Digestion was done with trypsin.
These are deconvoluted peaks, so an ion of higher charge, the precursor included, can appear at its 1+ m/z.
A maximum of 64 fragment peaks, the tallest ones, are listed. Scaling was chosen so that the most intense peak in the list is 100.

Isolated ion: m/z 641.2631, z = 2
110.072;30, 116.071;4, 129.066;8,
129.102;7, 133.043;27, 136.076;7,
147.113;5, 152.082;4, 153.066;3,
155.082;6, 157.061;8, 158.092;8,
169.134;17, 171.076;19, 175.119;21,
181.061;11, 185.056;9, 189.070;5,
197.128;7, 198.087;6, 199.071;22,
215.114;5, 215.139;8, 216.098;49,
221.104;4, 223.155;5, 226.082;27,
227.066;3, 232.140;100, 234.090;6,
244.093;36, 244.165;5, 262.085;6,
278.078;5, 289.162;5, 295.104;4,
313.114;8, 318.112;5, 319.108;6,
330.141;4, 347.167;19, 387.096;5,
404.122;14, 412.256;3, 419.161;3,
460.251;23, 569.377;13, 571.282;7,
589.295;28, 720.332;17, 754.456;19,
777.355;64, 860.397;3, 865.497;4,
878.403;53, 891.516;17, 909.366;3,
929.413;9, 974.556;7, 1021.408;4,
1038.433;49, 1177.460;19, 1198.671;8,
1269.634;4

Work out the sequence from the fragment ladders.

For the precursor at m/z 641.2631 in charge state 2+, the neutral mass is 1280.512 Da.

From the C-terminus, the y series, with water plus one proton (19.018) as its origin:
y1 175.119: +156.101 = R
y2 232.140: +57.021 = G
y3 347.167: +115.027 = D
y4 460.251: +113.084 = L/I
y5 589.295: +129.044 = E
y6 720.332: +131.037 = M
y7 777.355: +57.023 = G
y8 878.403: +101.048 = T
y9 1038.433: +160.030 = C(+57.02)
Interval from the last y ion to the full peptide (MH+): 243.09 = a mass that would fit D + Q, or E + N, or G + W

From a start of one proton (1.007), the b ions read from the N-terminal end:
b2 244.093: +243.086 = a mass that would fit D + Q, or E + N, or G + W
b3 404.122: +160.029 = C(+57.02)

That gives {243.086}C(+57.02)TGMELDGR; these steps do not settle the rest. Read L as L or I.

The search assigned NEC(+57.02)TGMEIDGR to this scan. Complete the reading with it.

Gap 243.086 -> NE (243.086)
Peptide mass: 1280.513 Da (calculated).

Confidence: very strong, 99%
Ion assignments: y_2 232.140, y_7 777.355, y_8 878.403, y_9 1038.433, a_2 216.098, b_2 244.093, y_5 589.295, C(cam) immonium 133.043, b_2-H2O 226.082, y_4 460.251, y_1 175.119, y_3 347.167, y_6 720.332, b_3 404.122, y_1-NH3 158.092, y_5-H2O 571.282, internal C(+57.02)T-CO 234.090, internal C(+57.02)T 262.085, internal C(+57.02)TG 319.108, internal GM 189.070, b_3-NH3 387.096, y_2-NH3 215.114, internal GME 318.112, y_3-NH3 330.141, y_9-NH3 1021.408, y_8-H2O 860.397, internal TGME 419.161, b_2-NH3 227.066